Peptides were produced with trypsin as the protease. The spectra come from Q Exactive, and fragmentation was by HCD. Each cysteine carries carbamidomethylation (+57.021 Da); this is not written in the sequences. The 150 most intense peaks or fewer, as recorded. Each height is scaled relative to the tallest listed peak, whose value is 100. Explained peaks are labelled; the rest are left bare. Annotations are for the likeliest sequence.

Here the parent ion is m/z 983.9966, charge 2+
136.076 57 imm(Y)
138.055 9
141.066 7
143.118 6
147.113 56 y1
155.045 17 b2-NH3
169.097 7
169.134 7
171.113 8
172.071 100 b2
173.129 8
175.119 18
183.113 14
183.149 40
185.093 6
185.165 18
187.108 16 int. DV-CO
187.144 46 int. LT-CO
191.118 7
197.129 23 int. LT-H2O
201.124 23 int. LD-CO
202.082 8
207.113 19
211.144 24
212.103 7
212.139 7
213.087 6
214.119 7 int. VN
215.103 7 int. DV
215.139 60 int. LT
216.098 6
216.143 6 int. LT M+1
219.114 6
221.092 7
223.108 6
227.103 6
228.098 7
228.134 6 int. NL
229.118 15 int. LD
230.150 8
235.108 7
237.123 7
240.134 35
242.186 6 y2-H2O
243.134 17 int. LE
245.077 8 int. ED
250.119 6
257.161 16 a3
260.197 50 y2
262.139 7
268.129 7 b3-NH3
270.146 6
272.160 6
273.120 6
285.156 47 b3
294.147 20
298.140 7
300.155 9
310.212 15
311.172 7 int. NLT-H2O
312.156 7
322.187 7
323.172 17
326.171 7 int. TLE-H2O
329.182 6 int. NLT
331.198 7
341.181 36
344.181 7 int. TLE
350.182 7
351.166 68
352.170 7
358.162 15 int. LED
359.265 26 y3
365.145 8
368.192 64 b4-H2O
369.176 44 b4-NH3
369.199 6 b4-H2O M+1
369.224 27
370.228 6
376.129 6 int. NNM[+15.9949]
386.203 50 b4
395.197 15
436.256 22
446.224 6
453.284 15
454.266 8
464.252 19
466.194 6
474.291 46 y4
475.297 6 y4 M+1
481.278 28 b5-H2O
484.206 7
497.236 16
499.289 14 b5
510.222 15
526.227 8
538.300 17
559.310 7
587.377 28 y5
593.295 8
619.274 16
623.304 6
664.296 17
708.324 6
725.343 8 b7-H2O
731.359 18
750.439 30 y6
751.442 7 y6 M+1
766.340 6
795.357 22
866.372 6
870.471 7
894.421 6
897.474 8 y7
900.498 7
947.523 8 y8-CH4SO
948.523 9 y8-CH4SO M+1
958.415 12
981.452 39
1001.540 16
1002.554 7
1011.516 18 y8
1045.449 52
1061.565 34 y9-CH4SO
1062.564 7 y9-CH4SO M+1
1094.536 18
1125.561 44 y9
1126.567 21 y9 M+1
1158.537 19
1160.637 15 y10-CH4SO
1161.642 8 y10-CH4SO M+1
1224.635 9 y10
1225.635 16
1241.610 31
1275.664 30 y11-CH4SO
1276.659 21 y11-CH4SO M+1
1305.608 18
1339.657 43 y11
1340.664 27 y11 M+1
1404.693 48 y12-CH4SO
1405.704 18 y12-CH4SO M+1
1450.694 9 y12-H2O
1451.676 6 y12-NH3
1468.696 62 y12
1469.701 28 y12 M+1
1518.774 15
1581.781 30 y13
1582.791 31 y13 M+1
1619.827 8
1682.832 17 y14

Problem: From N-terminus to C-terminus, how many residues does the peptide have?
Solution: A total of 17 residues.

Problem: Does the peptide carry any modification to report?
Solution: Yes. To report: oxidation on M11.

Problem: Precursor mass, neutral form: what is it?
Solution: That works out to 1965.979 Da: (m/z − 1.00728) × 2.

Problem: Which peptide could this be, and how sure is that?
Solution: GNLTLEDVNNM[+15.9949]YLDVLK (near certain)
Apparently also in the isolation window: ADLSNYFISYGDLDTM[+15.9949]K, charge 2, m/z 984.95; its peaks: 294.147 is y2; 300.155 is b3; 395.197 is y3; 510.222 is y4; 623.304 is y5; 664.296 is b6; 795.357 is y7; 958.415 is y8; 1045.449 is y9; 1158.537 is y10; 1305.608 is y11